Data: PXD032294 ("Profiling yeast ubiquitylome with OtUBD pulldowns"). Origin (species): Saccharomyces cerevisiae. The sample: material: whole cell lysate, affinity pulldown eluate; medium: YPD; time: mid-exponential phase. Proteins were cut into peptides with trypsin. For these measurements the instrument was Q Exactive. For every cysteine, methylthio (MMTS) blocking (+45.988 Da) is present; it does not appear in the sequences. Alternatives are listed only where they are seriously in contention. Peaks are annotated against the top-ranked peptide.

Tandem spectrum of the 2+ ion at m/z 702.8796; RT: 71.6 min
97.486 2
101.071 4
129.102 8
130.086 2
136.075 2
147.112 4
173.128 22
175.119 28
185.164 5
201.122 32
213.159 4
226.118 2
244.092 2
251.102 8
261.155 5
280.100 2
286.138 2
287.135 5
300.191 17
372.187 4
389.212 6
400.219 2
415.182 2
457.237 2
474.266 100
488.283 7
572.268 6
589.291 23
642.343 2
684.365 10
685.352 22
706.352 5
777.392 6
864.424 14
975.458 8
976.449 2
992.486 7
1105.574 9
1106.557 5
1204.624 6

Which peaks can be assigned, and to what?
y1: 147.112
y2: 261.155
y3: 389.212
y4: 488.283
y6: 706.352
y7: 777.392
y8: 864.424
y9: 992.486
y10: 1105.574
y11: 1204.624
b2: 201.122
b3: 300.191
y1-H2O: 129.102
y1-NH3: 130.086
y3-NH3: 372.187
y9-NH3: 975.458
a2: 173.128
internal-QSA: 287.135
internal-LQSA: 400.219
imm Q: 101.071

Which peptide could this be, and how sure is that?
TVVLQSASMVQNK (99%)

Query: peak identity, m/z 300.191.
That's b3 at m/z 300.191, in other words the first 3 residues (TVV), charge 1+.